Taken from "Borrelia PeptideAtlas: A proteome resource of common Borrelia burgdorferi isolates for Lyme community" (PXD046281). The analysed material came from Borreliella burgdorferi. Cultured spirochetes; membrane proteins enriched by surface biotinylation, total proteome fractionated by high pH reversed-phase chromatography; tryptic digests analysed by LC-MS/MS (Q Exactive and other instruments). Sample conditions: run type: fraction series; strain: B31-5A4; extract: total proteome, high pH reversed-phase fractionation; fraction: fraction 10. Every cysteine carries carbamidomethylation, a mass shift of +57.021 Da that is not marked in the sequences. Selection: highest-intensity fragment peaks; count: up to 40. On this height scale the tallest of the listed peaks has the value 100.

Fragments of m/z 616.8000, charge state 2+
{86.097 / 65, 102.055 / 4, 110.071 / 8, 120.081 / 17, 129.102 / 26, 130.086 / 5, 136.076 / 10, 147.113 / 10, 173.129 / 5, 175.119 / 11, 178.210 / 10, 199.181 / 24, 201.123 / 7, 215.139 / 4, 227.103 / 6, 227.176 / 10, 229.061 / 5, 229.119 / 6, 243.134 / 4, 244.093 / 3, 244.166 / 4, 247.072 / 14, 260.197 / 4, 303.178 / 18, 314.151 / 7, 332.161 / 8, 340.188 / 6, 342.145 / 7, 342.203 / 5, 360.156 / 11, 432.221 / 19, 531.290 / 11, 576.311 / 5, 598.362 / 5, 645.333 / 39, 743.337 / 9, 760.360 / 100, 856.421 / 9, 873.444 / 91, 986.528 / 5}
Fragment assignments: none made
Ranked matches: unknown
Observed mass: 1231.585 Da